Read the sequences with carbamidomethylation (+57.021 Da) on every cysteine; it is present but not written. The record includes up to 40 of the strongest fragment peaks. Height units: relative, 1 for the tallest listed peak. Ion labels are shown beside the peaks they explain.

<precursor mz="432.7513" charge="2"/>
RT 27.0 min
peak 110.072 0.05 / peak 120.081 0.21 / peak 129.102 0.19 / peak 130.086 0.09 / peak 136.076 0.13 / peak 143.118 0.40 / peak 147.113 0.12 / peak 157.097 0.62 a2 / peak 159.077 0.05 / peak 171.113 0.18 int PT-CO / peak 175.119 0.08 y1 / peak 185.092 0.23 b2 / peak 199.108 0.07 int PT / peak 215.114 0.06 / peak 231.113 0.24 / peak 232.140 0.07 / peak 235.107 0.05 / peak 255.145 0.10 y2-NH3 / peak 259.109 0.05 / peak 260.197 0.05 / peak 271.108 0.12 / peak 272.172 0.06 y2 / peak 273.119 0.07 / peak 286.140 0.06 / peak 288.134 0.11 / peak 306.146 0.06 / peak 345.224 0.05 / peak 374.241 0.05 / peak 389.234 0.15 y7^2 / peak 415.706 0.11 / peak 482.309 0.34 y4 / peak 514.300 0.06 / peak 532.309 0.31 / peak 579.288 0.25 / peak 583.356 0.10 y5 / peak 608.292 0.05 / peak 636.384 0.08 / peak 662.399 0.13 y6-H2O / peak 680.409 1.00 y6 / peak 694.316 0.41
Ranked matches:
* SPPTPLPR [99%]
Cleavages seen: 6 of 7
Neutral mass: 863.488 Da
Order not shown by the fragments: P5-L6

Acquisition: Taxon: Equus caballus. The peptides result from digestion with trypsin. Fragmentation by HCD; spectra measured on Q Exactive HF.